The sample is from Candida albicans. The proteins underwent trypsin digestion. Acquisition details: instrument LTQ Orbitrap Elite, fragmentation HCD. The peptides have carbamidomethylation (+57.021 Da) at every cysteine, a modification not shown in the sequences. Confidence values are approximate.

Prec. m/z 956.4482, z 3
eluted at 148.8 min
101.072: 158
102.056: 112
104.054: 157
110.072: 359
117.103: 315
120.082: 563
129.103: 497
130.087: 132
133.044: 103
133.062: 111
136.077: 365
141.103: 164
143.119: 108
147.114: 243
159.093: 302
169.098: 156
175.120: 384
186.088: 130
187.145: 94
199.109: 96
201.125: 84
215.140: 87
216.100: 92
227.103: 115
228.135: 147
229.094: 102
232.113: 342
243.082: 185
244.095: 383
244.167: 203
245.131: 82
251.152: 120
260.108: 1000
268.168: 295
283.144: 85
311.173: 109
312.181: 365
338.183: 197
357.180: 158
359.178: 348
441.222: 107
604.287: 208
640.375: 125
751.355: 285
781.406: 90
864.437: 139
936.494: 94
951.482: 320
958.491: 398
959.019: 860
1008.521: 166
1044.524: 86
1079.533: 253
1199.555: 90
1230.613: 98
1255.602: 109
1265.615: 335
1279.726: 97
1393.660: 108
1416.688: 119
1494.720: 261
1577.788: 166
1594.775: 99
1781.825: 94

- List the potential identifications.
  1. VCVLNNEEQGMVTQWQSLFYEHR [near certain]

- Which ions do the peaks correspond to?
  imm. Q = 101.072 | imm. E = 102.056 | imm. M = 104.054 | imm. H = 110.072 | imm. F = 120.082 | imm. C(cam) = 133.044 | imm. Y = 136.077 | imm. W = 159.093 | y1 = 175.120 | int. QG = 186.088 | int. VT = 201.125 | int. QS = 216.100 | int. LN = 228.135 | int. NN = 229.094 | a2 = 232.113 | int. NE = 244.095 | b2 = 260.108 | y2 = 312.181 | b3 = 359.178 | y3 = 441.222 | y4 = 604.287 | y5 = 751.355 | y6 = 864.437 | y7 = 951.482 | y8 = 1079.533 | y9 = 1265.615 | y10 = 1393.660 | y11 = 1494.720

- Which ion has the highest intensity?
  The signal at m/z 260.108 is annotated b2: the first 2 residues (VC), charge 1+.

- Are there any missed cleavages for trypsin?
  Zero.

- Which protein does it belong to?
  Acetolactate synthase (ILV2, A0A1D8PJF9), residues 568 to 590.

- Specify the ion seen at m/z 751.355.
  The ion y5 gives the peak at m/z 751.355; it corresponds to the last 5 residues (FYEHR), charge 1+.